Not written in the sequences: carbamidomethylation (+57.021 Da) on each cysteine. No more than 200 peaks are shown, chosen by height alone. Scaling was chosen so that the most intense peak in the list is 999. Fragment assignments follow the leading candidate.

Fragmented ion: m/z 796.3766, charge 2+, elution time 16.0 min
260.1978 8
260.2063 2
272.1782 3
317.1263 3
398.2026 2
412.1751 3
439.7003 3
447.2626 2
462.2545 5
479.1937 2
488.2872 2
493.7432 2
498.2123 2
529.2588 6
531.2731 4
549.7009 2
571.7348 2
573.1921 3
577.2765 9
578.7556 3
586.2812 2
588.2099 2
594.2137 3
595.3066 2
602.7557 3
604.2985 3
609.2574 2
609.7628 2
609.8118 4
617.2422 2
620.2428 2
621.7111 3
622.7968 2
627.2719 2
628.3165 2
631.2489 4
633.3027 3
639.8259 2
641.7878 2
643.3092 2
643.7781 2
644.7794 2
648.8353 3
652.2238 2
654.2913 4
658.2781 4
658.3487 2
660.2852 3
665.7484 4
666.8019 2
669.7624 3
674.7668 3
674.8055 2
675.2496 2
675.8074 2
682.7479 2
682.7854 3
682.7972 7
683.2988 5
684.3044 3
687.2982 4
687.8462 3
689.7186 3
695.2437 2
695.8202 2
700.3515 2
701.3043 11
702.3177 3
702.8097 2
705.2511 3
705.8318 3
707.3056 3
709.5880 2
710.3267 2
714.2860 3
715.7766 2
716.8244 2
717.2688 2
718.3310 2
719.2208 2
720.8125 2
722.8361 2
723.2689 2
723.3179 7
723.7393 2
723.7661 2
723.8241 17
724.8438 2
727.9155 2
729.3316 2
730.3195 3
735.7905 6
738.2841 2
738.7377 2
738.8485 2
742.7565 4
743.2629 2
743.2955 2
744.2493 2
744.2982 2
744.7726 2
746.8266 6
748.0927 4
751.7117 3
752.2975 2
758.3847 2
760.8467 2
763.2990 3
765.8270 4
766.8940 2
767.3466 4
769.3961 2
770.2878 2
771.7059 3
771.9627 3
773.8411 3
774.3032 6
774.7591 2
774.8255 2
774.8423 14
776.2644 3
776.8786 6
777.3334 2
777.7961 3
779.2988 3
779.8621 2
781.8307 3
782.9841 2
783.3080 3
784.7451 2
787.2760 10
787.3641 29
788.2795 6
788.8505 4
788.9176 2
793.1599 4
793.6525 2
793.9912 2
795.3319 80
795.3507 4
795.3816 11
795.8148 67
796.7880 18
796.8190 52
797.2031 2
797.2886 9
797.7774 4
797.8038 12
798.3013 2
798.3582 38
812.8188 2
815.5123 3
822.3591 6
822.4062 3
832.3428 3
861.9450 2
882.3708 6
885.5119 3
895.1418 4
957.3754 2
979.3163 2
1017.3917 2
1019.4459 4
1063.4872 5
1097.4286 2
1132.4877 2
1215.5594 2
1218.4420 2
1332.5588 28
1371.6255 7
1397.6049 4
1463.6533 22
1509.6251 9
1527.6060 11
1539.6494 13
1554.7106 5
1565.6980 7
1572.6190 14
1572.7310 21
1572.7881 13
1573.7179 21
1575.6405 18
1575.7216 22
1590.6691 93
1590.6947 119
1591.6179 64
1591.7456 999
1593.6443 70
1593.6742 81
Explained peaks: 260.1978 is y2; 462.2545 is y4; 529.2588 is b5; 577.2765 is y5; 586.2812 is b6; 609.2574 is b12++; 609.7628 is b12++ iso1; 643.3092 is b7; 654.2913 is y12++; 658.2781 is b13-NH3++; 682.7972 is y13++; 683.2988 is y13++ iso1; 723.3179 is b14++; 723.8241 is y14-NH3++; 787.3641 is precursor-H2O++; 1063.4872 is y10; 1332.5588 is b13; 1463.6533 is y14; 1591.7456 is precursor
Proposed peptides: {"KVGEDGGKEDDSDIK": "60%"}
Neutral mass: 1590.739 Da

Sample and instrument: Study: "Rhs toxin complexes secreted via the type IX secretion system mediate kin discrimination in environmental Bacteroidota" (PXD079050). The sample is from Chryseobacterium nematophagum. Recorded for this sample: material: culture supernatant (secreted proteins); time: overnight culture; extract: TCA precipitation. Proteins were cut into peptides with trypsin. These spectra were measured on timsTOF HT.